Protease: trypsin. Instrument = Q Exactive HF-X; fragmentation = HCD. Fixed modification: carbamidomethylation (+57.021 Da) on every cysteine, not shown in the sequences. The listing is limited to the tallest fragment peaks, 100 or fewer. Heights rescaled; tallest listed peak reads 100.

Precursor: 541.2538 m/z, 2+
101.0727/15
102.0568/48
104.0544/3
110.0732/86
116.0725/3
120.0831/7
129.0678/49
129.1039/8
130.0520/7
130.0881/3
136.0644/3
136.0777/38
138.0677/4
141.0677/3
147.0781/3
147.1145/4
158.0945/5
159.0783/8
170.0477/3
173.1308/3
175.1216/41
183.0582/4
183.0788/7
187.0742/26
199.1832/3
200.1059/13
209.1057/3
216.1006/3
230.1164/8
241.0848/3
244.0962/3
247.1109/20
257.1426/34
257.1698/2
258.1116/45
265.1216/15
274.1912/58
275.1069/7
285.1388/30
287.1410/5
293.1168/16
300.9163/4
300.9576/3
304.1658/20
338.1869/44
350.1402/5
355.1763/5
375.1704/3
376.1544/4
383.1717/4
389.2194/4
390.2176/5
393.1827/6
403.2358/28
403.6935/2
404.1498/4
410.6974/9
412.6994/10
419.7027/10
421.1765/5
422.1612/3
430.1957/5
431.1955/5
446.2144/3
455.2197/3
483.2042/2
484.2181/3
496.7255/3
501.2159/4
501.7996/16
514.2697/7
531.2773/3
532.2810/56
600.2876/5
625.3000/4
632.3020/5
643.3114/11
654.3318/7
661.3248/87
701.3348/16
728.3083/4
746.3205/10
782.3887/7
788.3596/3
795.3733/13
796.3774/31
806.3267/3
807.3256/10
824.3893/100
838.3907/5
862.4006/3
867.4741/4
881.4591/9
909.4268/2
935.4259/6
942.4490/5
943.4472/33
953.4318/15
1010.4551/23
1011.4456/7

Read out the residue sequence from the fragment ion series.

The neutral mass is 1080.493 Da for the 2+ precursor at m/z 541.2538.

Reading the y ions from the C-terminus, with water plus a proton (19.018) as the start:
y1 175.1216: +156.1038 = R
y2 304.1658: +129.0442 = E
y3 403.2358: +99.0700 = V
y4 532.2810: +129.0452 = E
y5 661.3248: +129.0438 = E
y6 824.3893: +163.0645 = Y
y7 953.4318: +129.0425 = E
y8 1010.4551: +57.0233 = G
From the end of the y ladder to the whole peptide (MH+): 71.05 = A

b ions, from the N-terminus, starting at a proton (1.007):
b ion 129.0678: +128.0605 = a gap consistent with Q, or A + G
b ion 258.1116: +129.0438 = E
b ion 421.1765: +163.0649 = Y

The spectrum is assigned to AGEYEEVER, calculated mass 1080.472 Da.

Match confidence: secure, 99%
Identified fragments: [(101.0727, "a2"), (102.0568, "E immonium"), (129.0678, "b2"), (136.0777, "Y immonium"), (158.0945, "y1-NH3"), (159.0783, "internal GE-CO"), (175.1216, "y1"), (187.0742, "internal GE"), (230.1164, "a3"), (258.1116, "b3"), (265.1216, "internal EY-CO"), (275.1069, "internal EY-H2O"), (287.1410, "y2-NH3"), (293.1168, "internal EY"), (304.1658, "y2"), (350.1402, "internal GEY"), (393.1827, "a4"), (403.2358, "y3"), (403.6935, "y6-H2O²⁺"), (404.1498, "internal EYE-H2O"), (412.6994, "y6²⁺"), (421.1765, "b4"), (422.1612, "internal EYE"), (496.7255, "y8-H2O²⁺"), (514.2697, "y4-H2O"), (532.2810, "y4"), (643.3114, "y5-H2O"), (661.3248, "y5"), (824.3893, "y6"), (935.4259, "y7-H2O"), (953.4318, "y7"), (1010.4551, "y8")]